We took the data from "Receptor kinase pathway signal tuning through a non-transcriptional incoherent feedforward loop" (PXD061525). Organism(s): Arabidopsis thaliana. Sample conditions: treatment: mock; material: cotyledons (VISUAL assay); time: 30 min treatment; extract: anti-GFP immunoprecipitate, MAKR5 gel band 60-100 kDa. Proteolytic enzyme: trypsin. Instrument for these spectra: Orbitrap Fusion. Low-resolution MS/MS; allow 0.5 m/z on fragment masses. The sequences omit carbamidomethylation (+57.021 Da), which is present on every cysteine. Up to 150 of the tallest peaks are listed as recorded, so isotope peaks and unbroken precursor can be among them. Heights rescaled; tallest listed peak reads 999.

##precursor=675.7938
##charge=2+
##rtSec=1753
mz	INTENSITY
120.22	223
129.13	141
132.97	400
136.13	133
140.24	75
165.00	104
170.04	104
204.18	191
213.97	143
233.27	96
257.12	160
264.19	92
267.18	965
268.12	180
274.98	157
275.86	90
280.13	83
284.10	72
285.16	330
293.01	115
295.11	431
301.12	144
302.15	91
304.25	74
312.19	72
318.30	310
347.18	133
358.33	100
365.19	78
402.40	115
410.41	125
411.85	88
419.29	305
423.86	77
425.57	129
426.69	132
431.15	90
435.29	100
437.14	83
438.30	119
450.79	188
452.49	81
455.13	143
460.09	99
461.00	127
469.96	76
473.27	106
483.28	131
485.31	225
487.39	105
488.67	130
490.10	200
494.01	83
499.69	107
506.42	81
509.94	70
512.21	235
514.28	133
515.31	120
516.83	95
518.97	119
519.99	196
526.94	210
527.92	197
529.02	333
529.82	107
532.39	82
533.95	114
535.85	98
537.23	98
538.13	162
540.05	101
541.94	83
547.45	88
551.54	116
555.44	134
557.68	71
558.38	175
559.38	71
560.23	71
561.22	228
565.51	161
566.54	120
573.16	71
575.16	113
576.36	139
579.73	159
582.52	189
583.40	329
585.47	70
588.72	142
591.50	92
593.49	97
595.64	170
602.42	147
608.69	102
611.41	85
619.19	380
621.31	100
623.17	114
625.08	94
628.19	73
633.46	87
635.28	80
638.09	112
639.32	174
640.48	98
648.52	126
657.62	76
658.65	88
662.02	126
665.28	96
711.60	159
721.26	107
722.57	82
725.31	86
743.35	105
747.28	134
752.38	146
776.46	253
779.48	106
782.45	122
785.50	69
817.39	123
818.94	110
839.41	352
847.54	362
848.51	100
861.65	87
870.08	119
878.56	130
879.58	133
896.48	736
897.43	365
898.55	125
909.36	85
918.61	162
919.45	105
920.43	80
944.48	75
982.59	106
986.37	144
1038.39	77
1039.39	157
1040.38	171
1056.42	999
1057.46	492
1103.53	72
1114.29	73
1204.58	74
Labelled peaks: 204.18: y2 +GK; 318.30: y3 +N; 419.29: y4 +T; 490.10: y5 +A; 619.19: y6 +E; 782.45: y7 +Y; 839.41: y8 +G; 896.48: y9 +G; 1056.42: y10 +C; 529.02: y10²⁺; 295.11: b2 +FF; 455.13: b3 +C; 512.21: b4 +G; 1204.58: b11; 129.13: y1-H2O; 1038.39: y10-H2O; 437.14: b3-H2O; 267.18: a2; 136.13: Imm-Y; 897.43: y9 isotope; 1057.46: y10 isotope
Top hit: FFCGGYEATNGK
Est. probability: 99%
PTMs: only the fixed ones
Chemical formula: C60H83N15O19S
Mass error: +1.5 ppm
Bonds covered: 10 of 11
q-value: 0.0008
Neutral mass: 1349.573 Da
Order not fixed by the main ion series: none